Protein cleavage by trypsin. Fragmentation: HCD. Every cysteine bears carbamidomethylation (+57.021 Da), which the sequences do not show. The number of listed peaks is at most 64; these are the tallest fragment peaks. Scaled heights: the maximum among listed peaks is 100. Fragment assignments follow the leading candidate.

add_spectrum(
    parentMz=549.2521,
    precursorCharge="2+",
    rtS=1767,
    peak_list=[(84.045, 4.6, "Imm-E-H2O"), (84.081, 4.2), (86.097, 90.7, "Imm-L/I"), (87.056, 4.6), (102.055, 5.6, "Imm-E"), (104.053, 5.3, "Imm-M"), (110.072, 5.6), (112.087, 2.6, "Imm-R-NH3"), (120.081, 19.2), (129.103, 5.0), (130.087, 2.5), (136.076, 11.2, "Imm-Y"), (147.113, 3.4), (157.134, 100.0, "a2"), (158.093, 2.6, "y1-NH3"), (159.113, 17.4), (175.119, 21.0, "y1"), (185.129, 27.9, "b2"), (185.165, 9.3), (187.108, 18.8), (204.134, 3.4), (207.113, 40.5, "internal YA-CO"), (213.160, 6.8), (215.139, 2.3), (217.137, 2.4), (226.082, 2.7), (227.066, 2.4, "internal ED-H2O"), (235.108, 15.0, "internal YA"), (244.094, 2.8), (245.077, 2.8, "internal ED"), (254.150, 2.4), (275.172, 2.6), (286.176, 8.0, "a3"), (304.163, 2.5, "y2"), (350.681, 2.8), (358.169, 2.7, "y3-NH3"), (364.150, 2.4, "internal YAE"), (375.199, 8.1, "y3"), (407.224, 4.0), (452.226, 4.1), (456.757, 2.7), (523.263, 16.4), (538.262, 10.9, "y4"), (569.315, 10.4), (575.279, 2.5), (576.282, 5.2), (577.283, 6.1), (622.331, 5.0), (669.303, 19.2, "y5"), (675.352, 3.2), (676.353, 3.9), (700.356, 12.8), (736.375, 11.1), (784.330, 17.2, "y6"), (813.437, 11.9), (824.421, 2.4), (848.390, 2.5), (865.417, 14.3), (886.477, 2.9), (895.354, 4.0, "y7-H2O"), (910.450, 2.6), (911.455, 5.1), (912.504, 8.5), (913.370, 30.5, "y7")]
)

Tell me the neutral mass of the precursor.
It is 1096.490 Da, since (m/z − 1.00728) × 2 gives that value.

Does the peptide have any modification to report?
No, none.

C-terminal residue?
Arginine (R)

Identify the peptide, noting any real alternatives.
AIEDMYAER (confidence 0.99)

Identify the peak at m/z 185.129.
m/z 185.129 corresponds to b2, i.e. the first 2 residues (AI), charge 1+.